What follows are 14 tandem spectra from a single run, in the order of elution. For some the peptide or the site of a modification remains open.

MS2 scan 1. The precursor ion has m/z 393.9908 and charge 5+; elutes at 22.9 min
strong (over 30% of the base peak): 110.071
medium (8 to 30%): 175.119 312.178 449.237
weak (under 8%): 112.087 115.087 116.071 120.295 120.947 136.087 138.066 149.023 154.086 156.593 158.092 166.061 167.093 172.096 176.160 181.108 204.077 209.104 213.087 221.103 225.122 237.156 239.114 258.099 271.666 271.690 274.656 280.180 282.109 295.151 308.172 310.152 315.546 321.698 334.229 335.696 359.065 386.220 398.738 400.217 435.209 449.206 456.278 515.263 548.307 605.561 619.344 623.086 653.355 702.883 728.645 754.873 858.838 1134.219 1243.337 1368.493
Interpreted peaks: imm H = 110.071, imm R-NH3 = 112.087, y2++ = 156.593, y1-NH3 = 158.092, y1 = 175.119, int(HA-CO) = 181.108, int(HA) = 209.104, int(PD) = 213.087, int(TH-H2O) = 221.103, y3++ = 225.122, b2++ = 237.156, int(TH) = 239.114, b3-H3PO4++ = 271.666, y4++ = 274.656, y2-NH3 = 295.151, int(HAV) = 308.172, int(THA) = 310.152, y2 = 312.178, b4-H3PO4++ = 335.696, b5-H3PO4++ = 400.217, b5++ = 449.206, y3 = 449.237, b2-NH3 = 456.278, y4 = 548.307, y5 = 619.344
Suggested sequence: [+229.1629]-SRS[+79.9663]QEPDTHAVHHR
Match confidence: firm
Alternative assignments: none
From protein: Protein naked cuticle homolog 2 (NKD2, Q969F2)
Position in protein: 284-297
Measured neutral mass: 1964.918 Da
Residues whose order the peaks leave open: S1-R2, S3-E5, P6-H9

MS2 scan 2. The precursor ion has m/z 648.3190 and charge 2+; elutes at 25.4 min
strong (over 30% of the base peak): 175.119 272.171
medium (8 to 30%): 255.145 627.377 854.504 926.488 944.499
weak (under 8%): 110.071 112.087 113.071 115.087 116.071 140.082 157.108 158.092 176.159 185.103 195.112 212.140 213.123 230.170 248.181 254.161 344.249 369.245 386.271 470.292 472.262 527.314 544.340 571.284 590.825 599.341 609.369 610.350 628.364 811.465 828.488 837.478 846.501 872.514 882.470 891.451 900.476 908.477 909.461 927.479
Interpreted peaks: imm R-NH3 = 112.087, y1-H2O = 157.108, y1-NH3 = 158.092, y1 = 175.119, whole tag = 230.170, y2-H2O = 254.161, y2-NH3 = 255.145, y2 = 272.171, b1 = 386.271, b2-NH3 = 470.292, b3-NH3 = 527.314, b3 = 544.340, y5 = 571.284, b4-H3PO4 = 627.377, b6-H3PO4 = 811.465, b7-H3PO4 = 926.488
Suggested sequence: [+229.1629]-RTGT[+79.9663]PSDPR
Match confidence: good
Alternative assignments: [+229.1629]-RTGTPS[+79.9663]DPR - speculative
From protein: Catenin delta-1 (CTNND1, O60716)
Position in protein: 307-315
Measured neutral mass: 1294.623 Da
Residues whose order the peaks leave open: T2-G3, P5-D7

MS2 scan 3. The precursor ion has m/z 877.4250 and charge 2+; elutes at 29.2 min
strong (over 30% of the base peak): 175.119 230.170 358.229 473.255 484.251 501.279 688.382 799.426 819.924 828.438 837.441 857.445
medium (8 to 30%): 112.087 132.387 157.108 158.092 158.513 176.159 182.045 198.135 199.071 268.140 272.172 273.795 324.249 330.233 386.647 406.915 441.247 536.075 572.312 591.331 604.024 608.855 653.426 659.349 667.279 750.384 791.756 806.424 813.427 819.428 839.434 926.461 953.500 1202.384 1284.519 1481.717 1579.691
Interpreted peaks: imm R-NH3 = 112.087, y1-H2O = 157.108, y1-NH3 = 158.092, y1 = 175.119, whole tag = 230.170, a1 = 330.233, b1 = 358.229, b2 = 473.255, y4-NH3 = 484.251, y4 = 501.279, y5 = 572.312, y6 = 659.349, b5-H3PO4 = 799.426, precursor-H3PO4++ = 828.438, y8-H2O = 839.434, y8 = 857.445, y9-H3PO4 = 926.461
Suggested sequence: [+229.1629]-QDTRS[+79.9663]PTSAPTQR
Match confidence: firm
Alternative assignments: none
From protein: Tensin-2 (TNS2, Q63HR2)
Position in protein: 927-939
Measured neutral mass: 1752.835 Da
Residues whose order the peaks leave open: T3-S5, P6-T7, P10-Q12

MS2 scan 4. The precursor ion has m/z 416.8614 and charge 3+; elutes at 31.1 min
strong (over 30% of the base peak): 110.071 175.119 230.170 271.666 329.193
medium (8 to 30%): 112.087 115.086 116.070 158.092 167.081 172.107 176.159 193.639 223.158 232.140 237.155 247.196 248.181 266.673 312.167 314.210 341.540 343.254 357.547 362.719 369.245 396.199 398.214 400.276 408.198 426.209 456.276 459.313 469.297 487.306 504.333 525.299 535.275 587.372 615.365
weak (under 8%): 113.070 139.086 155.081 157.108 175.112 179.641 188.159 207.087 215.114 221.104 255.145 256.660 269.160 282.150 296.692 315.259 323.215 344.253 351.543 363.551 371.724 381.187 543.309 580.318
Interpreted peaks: imm R-NH3 = 112.087, y1-H2O = 157.108, y1-NH3 = 158.092, y1 = 175.119, b1++ = 193.639, y2-NH3 = 215.114, whole tag = 230.170, y2 = 232.140, b2++ = 237.155, b3-H3PO4++ = 271.666, y3-NH3 = 312.167, y3 = 329.193, y4-H3PO4 = 398.214, b2-NH3 = 456.276
Suggested sequence: [+229.1629]-RSS[+79.9663]LS[+79.9663]PGR
Match confidence: good
Alternative assignments: none
From protein: Probable ATP-dependent RNA helicase DDX23 (DDX23, Q9BUQ8)
Position in protein: 105-112
Measured neutral mass: 1247.562 Da
Residues whose order the peaks leave open: S3-S5

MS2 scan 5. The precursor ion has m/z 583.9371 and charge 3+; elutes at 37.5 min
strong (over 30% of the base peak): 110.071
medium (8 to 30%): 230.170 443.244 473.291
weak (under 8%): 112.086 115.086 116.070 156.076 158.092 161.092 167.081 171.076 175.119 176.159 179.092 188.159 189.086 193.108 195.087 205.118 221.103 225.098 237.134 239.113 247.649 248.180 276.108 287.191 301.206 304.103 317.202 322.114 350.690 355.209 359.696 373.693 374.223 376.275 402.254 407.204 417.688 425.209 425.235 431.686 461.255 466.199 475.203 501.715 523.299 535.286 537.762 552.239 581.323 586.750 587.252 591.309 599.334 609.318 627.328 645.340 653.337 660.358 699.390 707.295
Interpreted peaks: imm H = 110.071, int(TS-CO) = 161.092, int(TS-H2O) = 171.076, int(TS) = 189.086, y2 = 205.118, int(HT-H2O) = 221.103, int(SH) = 225.098, whole tag = 230.170, int(VH) = 237.134, int(HT) = 239.113, b1 = 287.191, b2 = 374.223, y4-H2O = 425.209, b3-H2O = 443.244, b3 = 461.255, b7-H2O++ = 466.199, b7++ = 475.203, b8-H2O++ = 501.715, b9-H2O++ = 552.239, b5-H2O = 627.328, b5 = 645.340
Suggested sequence: [+229.1629]-GSSPSHS[+79.9663]ATSVHTSV
Match confidence: speculative
Alternative assignments: [+229.1629]-GSSPSHSATSVHT[+79.9663]SV - speculative; [+229.1629]-GSS[+79.9663]PSHSATSVHTSV - speculative; [+229.1629]-GSSPS[+79.9663]HSATSVHTSV - speculative
Measured neutral mass: 1748.789 Da

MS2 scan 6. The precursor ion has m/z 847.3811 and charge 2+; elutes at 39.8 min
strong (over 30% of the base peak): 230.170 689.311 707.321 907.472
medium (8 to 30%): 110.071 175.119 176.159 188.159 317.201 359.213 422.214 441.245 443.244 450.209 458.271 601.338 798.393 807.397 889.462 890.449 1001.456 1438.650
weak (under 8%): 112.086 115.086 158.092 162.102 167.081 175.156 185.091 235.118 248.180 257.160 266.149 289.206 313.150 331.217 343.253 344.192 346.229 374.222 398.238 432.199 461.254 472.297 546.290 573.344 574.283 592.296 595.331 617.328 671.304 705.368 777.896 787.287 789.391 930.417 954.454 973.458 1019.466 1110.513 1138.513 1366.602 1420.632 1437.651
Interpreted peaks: imm H = 110.071, imm R-NH3 = 112.086, y1-NH3 = 158.092, int(PS-H2O) = 167.081, y1 = 175.119, int(PS) = 185.091, whole tag = 230.170, int(HP) = 235.118, y2-NH3 = 257.160, a1 = 289.206, int(PSGA) = 313.150, b1 = 317.201, y3-NH3 = 344.192, a2 = 346.229, b2 = 374.222, y4-NH3 = 441.245, b3-H3PO4 = 443.244, int(PSGAH) = 450.209, y4 = 458.271, b4-H3PO4 = 574.283, y5 = 595.331, b5-H3PO4 = 689.311, b5 = 787.287, precursor-H3PO4++ = 798.393, y9-H2O = 889.462, y9-NH3 = 890.449, y9 = 907.472, b8-H3PO4 = 930.417, b9-H3PO4 = 1001.456, b10-H3PO4 = 1138.513
Suggested sequence: [+229.1629]-SGS[+79.9663]MDPSGAHPSVR
Match confidence: firm
Alternative assignments: none
From protein: KH domain-containing, RNA-binding, signal transduction-associated protein 1 (KHDRBS1, Q07666)
Position in protein: 18-31
Measured neutral mass: 1692.748 Da
Residues whose order the peaks leave open: S3-D5, P6-A9, P11-V13

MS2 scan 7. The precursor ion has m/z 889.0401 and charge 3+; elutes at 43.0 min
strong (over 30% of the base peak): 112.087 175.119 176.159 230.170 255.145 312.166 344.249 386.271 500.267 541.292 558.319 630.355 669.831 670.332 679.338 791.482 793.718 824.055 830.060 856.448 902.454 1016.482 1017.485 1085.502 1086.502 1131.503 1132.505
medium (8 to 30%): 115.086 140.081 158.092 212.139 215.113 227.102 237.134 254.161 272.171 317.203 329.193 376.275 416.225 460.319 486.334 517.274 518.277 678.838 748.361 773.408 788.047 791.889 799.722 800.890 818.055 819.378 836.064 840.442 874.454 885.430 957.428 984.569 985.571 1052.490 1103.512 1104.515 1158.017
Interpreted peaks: imm R-NH3 = 112.087, y1-NH3 = 158.092, y1 = 175.119, whole tag = 230.170, y2-H2O = 254.161, y2-NH3 = 255.145, y2 = 272.171, y3-NH3 = 312.166, y3 = 329.193, b1 = 386.271, y4 = 416.225, y5 = 517.274, b3-NH3 = 541.292, b3 = 558.319, y6 = 630.355, y12-H3PO4++ = 669.831, y12-H3PO4++ iso1 = 670.332, b5 = 773.408, y8 = 856.448, a6 = 874.454, b6-NH3 = 885.430, b6 = 902.454, y9 = 1016.482, y9 iso1 = 1017.485, y10-H3PO4 = 1085.502, y10-H3PO4 iso1 = 1086.502, b8-H3PO4 = 1131.503, b8-H3PO4 iso1 = 1132.505
Suggested sequence: [+229.1629]-RGDSQEC[+57.0215]S[+79.9663]PRS[+79.9663]C[+57.0215]PELTSGPR
Match confidence: firm
Alternative assignments: none
From protein: Chromatin assembly factor 1 subunit A (CHAF1A, Q13111)
Position in protein: 196-215
Measured neutral mass: 2664.098 Da
Residues whose order the peaks leave open: G2-D3, S4-Q5, C7-S11, P13-E14

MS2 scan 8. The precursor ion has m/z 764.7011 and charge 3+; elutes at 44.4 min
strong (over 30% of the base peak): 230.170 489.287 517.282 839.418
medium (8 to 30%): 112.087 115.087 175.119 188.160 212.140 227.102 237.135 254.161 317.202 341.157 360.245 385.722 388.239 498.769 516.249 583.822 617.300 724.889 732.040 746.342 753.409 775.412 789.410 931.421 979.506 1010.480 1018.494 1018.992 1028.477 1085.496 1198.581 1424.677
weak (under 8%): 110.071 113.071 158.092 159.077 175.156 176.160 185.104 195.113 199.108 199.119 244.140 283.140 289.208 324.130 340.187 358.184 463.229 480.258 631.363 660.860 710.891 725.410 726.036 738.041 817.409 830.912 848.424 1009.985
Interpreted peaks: imm R-NH3 = 112.087, y1-NH3 = 158.092, int(TG) = 159.077, y1 = 175.119, int(EP-CO) = 199.108, int(EP) = 227.102, whole tag = 230.170, y2-H3PO4 = 244.140, int(PR) = 254.161, int(PGQ) = 283.140, a1 = 289.208, b1 = 317.202, int(PEL) = 340.187, y3-H3PO4 = 358.184, a2 = 360.245, b5++ = 385.722, b2 = 388.239, int(EPRP) = 480.258, a3 = 489.287, b7++ = 498.769, y5-H3PO4 = 516.249, b3 = 517.282, b9++ = 583.822, y6-H3PO4 = 617.300, b11++ = 660.860, b12++ = 724.889, precursor-H3PO4+++ = 732.040, y7-H3PO4 = 746.342, b5-NH3 = 753.409, b13++ = 789.410, y16-H3PO4++ = 839.418, y9-H3PO4 = 931.421, b7-NH3 = 979.506, y10-H3PO4 = 1028.477, y11-H3PO4 = 1085.496, y12-H3PO4 = 1198.581, y14-H3PO4 = 1424.677
Suggested sequence: [+229.1629]-SAEPRPELGPGQETGTNS[+79.9663]R
Match confidence: firm
Alternative assignments: none
From protein: Microtubule cross-linking factor 1 (MTCL1, Q9Y4B5)
Position in protein: 1791-1809
Measured neutral mass: 2291.081 Da
Residues whose order the peaks leave open: P4-R5, P6-E7, L8-G9, P10-G11, T14-S18

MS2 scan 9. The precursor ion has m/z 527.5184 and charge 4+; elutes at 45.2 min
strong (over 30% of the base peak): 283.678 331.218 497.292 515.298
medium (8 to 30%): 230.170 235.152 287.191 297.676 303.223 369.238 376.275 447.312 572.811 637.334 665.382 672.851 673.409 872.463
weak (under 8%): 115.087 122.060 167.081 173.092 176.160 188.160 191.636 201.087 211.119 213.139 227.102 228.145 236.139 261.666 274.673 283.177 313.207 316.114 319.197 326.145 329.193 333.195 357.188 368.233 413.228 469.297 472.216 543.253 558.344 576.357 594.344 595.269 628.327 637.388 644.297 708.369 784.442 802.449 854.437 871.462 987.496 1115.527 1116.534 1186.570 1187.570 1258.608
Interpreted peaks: int(AE-CO) = 173.092, int(AE) = 201.087, int(EP) = 227.102, int(AR) = 228.145, whole tag = 230.170, a1 = 303.223, int(AED) = 316.114, b1 = 331.218, int(ARE) = 357.188, y1 = 376.275, y2 = 447.312, int(EDAR) = 472.216, b3-H3PO4 = 497.292, y7++ = 515.298, y3-H2O = 558.344, y8++ = 572.811, y3 = 576.357, b4-H3PO4 = 594.344, b3 = 595.269, y9-H2O++ = 628.327, y9++ = 637.334, b10-H2O++ = 644.297, b5-H3PO4 = 665.382, y10++ = 672.851, y4 = 673.409, y11++ = 708.369, y5-H2O = 784.442, y5 = 802.449
Suggested sequence: [+229.1629]-TPS[+79.9663]PAAEDAREPEAK[+229.1629]
Match confidence: firm
Alternative assignments: none
From protein: Symplekin (SYMPK, Q92797)
Position in protein: 1257-1271
Measured neutral mass: 2106.044 Da
Residues whose order the peaks leave open: P2-S3, A9-R10

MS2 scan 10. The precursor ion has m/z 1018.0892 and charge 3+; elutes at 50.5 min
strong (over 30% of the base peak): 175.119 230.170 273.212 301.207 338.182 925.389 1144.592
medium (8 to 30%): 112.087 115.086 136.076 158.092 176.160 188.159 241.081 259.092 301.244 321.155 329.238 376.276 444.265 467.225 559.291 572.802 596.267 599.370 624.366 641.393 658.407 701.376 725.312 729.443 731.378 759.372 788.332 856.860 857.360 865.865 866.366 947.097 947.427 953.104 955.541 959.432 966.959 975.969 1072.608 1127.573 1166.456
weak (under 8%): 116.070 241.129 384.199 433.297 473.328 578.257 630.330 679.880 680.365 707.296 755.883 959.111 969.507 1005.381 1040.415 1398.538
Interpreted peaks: imm R-NH3 = 112.087, imm Y = 136.076, y1-NH3 = 158.092, y1 = 175.119, whole tag = 230.170, int(EE-H2O) = 241.081, int(EE) = 259.092, a1 = 273.212, b1 = 301.207, y2-NH3 = 321.155, y2 = 338.182, y3 = 467.225, b8++ = 572.802, y4-H2O = 578.257, y4 = 596.267, b4-NH3 = 624.366, b4 = 641.393, b10++ = 701.376, y5-H2O = 707.296, y5 = 725.312, y7 = 925.389, y8 = 1040.415, b8-NH3 = 1127.573, b8 = 1144.592, y10-H3PO4 = 1166.456
Suggested sequence: [+229.1629]-APSRPYQDTRGS[+79.9663]YGS[+79.9663]DAEEEEYR
Match confidence: tentative
Alternative assignments: [+229.1629]-APSRPYQDTRGSY[+79.9663]GS[+79.9663]DAEEEEYR - tentative; [+229.1629]-APSRPYQDTRGS[+79.9663]Y[+79.9663]GSDAEEEEYR - speculative
From protein: Tight junction protein 2 (TJP2, Q9UDY2)
Position in protein: 1145-1167
Measured neutral mass: 3051.246 Da

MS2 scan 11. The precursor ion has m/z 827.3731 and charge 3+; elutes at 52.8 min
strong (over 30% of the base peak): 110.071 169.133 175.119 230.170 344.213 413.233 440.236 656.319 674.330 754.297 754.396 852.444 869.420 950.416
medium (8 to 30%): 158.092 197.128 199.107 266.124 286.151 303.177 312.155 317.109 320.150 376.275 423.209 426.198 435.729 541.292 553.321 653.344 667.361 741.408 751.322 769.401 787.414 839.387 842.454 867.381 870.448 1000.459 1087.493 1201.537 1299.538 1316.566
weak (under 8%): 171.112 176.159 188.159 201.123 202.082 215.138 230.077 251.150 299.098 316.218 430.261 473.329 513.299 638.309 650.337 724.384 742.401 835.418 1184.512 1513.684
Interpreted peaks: imm H = 110.071, y1-NH3 = 158.092, int(PV-CO) = 169.133, int(TP-CO) = 171.112, y1 = 175.119, int(PV) = 197.128, int(TP) = 199.107, int(NS) = 202.082, int(IT) = 215.138, int(DN) = 230.077, whole tag = 230.170, int(IH) = 251.150, int(HQ) = 266.124, y2-NH3 = 286.151, int(DNS-H2O) = 299.098, y2 = 303.177, int(PVD) = 312.155, a1 = 316.218, int(DNS) = 317.109, b1 = 344.213, b2-H3PO4 = 413.233, y3-NH3 = 423.209, int(PVDN) = 426.198, y3 = 440.236, b3-H3PO4 = 541.292, y4 = 553.321, y5-NH3 = 650.337, b4-H3PO4 = 656.319, y5 = 667.361, b4 = 754.297, y6 = 754.396, b5-H3PO4 = 769.401, a5 = 839.387, b5 = 867.381, y7 = 869.420, b6-H3PO4 = 870.448, b6-H2O = 950.416, y8 = 1000.459, y9 = 1087.493, y10-NH3 = 1184.512, y10 = 1201.537, y11-NH3 = 1299.538, y11 = 1316.566
Suggested sequence: [+229.1629]-NS[+79.9663]QDITPVDNSMDSNIHQR
Match confidence: firm
Alternative assignments: none
From protein: Neogenin (NEO1, Q92859)
Position in protein: 1193-1211
Measured neutral mass: 2479.097 Da
Residues whose order the peaks leave open: S2-D4, T6-V8

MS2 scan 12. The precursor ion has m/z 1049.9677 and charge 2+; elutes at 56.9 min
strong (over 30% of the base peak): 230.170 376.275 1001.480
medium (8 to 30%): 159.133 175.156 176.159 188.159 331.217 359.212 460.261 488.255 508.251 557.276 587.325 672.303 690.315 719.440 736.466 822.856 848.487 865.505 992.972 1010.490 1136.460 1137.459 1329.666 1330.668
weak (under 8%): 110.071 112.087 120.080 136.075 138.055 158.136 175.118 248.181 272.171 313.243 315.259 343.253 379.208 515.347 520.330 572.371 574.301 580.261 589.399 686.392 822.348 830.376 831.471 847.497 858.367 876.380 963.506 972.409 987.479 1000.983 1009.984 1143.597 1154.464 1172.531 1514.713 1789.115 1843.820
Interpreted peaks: imm R-NH3 = 112.087, imm F = 120.080, imm Y = 136.075, whole tag = 230.170, a1 = 331.217, b1 = 359.212, y1 = 376.275, a2 = 460.261, b2 = 488.255, y2-NH3 = 515.347, b3-H3PO4 = 557.276, y3-NH3 = 572.371, y3 = 589.399, b4-H3PO4 = 672.303, y4-NH3 = 719.440, y4 = 736.466, y5-H2O = 847.497, y5-NH3 = 848.487, b6-H3PO4 = 858.367, y5 = 865.505, y6-NH3 = 963.506, precursor-H3PO4++ = 1000.983, b8-H3PO4 = 1136.460, b8-H3PO4 iso1 = 1137.459, y7 = 1143.597, y9 = 1329.666
Suggested sequence: [+229.1629]-EES[+79.9663]DGEYDEFGRK[+229.1629]
Match confidence: firm
Alternative assignments: none
From protein: Zinc finger Ran-binding domain-containing protein 2 (ZRANB2, O95218)
Position in protein: 118-130
Measured neutral mass: 2097.921 Da
Residues whose order the peaks leave open: S3-D4, G5-E6, Y7-D8, G11-R12

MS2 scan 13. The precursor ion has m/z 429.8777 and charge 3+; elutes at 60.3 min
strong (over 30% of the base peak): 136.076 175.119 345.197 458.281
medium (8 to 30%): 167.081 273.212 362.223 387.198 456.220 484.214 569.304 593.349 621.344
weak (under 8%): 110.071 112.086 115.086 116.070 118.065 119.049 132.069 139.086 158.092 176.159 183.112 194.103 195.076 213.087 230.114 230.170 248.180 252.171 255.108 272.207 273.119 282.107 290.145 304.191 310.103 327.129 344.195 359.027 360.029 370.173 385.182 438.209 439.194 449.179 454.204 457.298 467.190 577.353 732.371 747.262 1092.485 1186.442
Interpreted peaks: imm R-NH3 = 112.086, imm Y = 136.076, y1-NH3 = 158.092, y1 = 175.119, y3++ = 194.103, int(PD) = 213.087, whole tag = 230.170, y2-NH3 = 273.119, y2 = 290.145, b1 = 345.197, y3-NH3 = 370.173, y3 = 387.198, y4-H3PO4 = 456.220, b2 = 458.281, y5-H3PO4 = 569.304, a3 = 593.349, b3 = 621.344, y6-H3PO4 = 732.371
Suggested sequence: [+229.1629]-DIYLS[+79.9663]PDR
Match confidence: firm
Alternative assignments: none
From protein: U2 small nuclear ribonucleoprotein auxiliary factor 35 kDa subunit-related protein 2 (ZRSR2, Q15696)
Position in protein: 345-352
Measured neutral mass: 1286.611 Da
Residues whose order the peaks leave open: L4-S5

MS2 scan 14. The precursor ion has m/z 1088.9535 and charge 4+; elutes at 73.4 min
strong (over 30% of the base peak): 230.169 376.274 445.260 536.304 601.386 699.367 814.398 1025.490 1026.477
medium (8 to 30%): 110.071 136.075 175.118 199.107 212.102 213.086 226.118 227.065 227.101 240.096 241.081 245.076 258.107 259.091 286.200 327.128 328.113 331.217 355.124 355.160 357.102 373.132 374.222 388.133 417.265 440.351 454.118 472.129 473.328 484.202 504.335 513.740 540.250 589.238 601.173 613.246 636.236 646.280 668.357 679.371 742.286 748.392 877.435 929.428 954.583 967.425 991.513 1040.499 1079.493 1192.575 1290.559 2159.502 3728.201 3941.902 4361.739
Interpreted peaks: imm H = 110.071, imm Y = 136.075, int(PE-CO) = 199.107, int(PN) = 212.102, int(DP) = 213.086, int(DE-H2O) = 227.065, int(PE) = 227.101, whole tag = 230.169, int(EQ-H2O) = 240.096, int(EE-H2O) = 241.081, int(DE) = 245.076, int(EQ) = 258.107, int(EE) = 259.091, int(DPN) = 327.128, int(DEQ-H2O) = 355.124, int(PEQ) = 355.160, int(DEQ) = 373.132, b2 = 374.222, y1 = 376.274, int(EEE) = 388.133, a3 = 417.265, b3 = 445.260, int(PEQE) = 484.202, y2 = 536.304, b9-H3PO4++ = 540.250, b9++ = 589.238, int(PEQEE) = 613.246, b5 = 679.371, y3 = 699.367, int(PEQEEE) = 742.286, b6-H3PO4 = 748.392, y4 = 814.398, b7-H3PO4 = 877.435, b16-H3PO4++ = 967.425, y6 = 1025.490, b9-H3PO4 = 1079.493, b10-H3PO4 = 1192.575, b10 = 1290.559
Suggested sequence: [+229.1629]-GSAPHS[+79.9663]ESDLPEQEEEILGS[+79.9663]DDDEQEDPNDYC[+57.0215]K[+229.1629]
Match confidence: tentative
Alternative assignments: [+229.1629]-GSAPHSES[+79.9663]DLPEQEEEILGS[+79.9663]DDDEQEDPNDYC[+57.0215]K[+229.1629] - speculative
From protein: SRSF protein kinase 1 (SRPK1, Q96SB4)
Position in protein: 32-64
Measured neutral mass: 4351.785 Da

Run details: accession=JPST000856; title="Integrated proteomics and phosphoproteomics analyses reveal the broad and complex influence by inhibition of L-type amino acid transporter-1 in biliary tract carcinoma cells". This sample is of Homo sapiens origin. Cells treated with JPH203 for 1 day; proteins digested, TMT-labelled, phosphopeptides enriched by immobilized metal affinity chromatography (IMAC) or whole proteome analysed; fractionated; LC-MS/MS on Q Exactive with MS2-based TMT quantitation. Sample details: strain: KKU-100; material: biliary tract cancer cells; extract: IMAC phosphopeptide enrichment. The proteins underwent trypsin digestion. MS/MS acquired on Q Exactive.